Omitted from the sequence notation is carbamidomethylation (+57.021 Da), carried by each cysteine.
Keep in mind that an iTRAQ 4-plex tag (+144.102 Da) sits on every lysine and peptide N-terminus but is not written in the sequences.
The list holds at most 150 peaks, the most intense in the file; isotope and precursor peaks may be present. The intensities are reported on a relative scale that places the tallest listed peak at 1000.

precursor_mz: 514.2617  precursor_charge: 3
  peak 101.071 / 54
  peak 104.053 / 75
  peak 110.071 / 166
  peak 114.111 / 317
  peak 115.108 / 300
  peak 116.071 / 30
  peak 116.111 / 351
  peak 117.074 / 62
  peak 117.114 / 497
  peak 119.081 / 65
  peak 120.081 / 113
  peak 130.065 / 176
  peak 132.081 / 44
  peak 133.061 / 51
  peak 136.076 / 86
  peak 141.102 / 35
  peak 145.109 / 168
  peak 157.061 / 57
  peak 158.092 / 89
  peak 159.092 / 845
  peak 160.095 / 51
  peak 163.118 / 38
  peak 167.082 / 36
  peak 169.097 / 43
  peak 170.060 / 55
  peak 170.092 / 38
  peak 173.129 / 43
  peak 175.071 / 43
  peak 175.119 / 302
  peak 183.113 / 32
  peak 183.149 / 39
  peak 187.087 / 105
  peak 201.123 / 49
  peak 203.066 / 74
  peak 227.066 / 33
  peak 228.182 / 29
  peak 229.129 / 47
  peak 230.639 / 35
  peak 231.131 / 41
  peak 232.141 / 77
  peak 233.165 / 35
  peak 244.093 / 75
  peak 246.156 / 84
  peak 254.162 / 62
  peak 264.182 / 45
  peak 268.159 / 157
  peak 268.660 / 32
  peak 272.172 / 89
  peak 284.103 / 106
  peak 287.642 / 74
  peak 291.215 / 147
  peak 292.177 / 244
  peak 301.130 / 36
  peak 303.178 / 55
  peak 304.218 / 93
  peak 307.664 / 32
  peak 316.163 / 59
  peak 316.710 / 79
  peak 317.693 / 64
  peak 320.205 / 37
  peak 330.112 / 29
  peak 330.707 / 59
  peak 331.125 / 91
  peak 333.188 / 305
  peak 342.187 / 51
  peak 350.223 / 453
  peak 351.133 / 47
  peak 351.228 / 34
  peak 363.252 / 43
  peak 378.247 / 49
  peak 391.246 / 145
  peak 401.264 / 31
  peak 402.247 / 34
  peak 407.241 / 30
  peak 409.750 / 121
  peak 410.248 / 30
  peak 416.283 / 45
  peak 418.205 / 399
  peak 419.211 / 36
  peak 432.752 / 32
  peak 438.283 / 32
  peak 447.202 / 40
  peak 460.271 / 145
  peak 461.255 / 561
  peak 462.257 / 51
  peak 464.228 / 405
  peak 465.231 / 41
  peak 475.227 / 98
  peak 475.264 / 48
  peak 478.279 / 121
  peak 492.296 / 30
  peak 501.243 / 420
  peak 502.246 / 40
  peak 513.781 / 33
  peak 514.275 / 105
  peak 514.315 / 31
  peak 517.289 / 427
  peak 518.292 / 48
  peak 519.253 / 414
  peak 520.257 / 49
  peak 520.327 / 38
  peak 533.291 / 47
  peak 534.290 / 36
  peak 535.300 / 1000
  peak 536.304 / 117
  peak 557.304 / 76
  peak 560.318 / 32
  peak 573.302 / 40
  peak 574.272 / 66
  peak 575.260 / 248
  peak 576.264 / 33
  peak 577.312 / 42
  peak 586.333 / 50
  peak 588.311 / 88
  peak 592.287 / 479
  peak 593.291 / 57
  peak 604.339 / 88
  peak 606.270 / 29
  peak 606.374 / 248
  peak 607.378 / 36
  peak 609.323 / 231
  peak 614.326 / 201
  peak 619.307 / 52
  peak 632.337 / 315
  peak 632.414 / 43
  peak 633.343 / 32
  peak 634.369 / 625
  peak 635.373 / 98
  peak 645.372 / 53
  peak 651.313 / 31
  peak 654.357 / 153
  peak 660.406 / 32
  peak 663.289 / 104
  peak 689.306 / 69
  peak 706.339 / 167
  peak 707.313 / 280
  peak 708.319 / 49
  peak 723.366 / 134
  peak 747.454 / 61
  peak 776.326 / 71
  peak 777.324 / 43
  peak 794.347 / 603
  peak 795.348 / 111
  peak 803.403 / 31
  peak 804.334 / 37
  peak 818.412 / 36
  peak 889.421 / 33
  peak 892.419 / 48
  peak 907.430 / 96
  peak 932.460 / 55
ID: FVSGVLSDQMSAR
Reliability: 90%
Other candidates: nothing close
Calculated mass: 1539.7837 Da | Precursor mass error: -13.3 ppm | Matched intensity: 50% | Bond coverage: 12 of 12 | Protein match: Solute carrier family 37 (glucose-6-phosphate transporter), member 4 (Slc37a4, A0A1L1SUI3) | Organism: Mus musculus | Precursor neutral mass: 1539.763 Da | Stretches of unproven order: none
Peak assignments: 101.071 -> imm Q, 104.053 -> imm M, 114.111 -> reporter, 115.108 -> reporter, 116.111 -> reporter, 117.114 -> reporter, 120.081 -> imm F, 145.109 -> whole tag, 158.092 -> y1-NH3+, 173.129 -> int LS-CO, 175.071 -> int SD-CO, 175.119 -> y1+, 183.113 -> int LS-H2O, 201.123 -> int LS, 203.066 -> int SD, 229.129 -> y2-NH3+, 244.093 -> int DQ, 246.156 -> y2+, 264.182 -> a1+, 287.642 -> y5-H2O++, 292.177 -> b1+, 316.163 -> y3-NH3+, 331.125 -> int SDQ, 333.188 -> y3+, 363.252 -> a2+, 391.246 -> b2+, 447.202 -> y4-NH3+, 460.271 -> b3-H2O+, 464.228 -> y4+, 465.231 -> y4+ 13C, 478.279 -> b3+, 517.289 -> b4-H2O+, 518.292 -> b4-H2O+ 13C, 535.300 -> b4+, 536.304 -> b4+ 13C, 574.272 -> y5-H2O+, 575.260 -> y5-NH3+, 576.264 -> y5-NH3+ 13C, 592.287 -> y5+, 593.291 -> y5+ 13C, 606.374 -> a5+, 607.378 -> a5+ 13C, 634.369 -> b5+, 635.373 -> b5+ 13C, 689.306 -> y6-H2O+, 707.313 -> y6+, 708.319 -> y6+ 13C, 747.454 -> b6+, 794.347 -> y7+, 795.348 -> y7+ 13C, 889.421 -> y8-H2O+, 907.430 -> y8+

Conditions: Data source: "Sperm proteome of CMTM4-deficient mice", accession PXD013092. The analysed material came from Mus musculus. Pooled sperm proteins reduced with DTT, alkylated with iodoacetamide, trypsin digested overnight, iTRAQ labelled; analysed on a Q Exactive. The sample: material: sperm; itraq mix: Cmtm4 knockout and wild type. Digestion enzyme: trypsin. Instrument used: Q Exactive.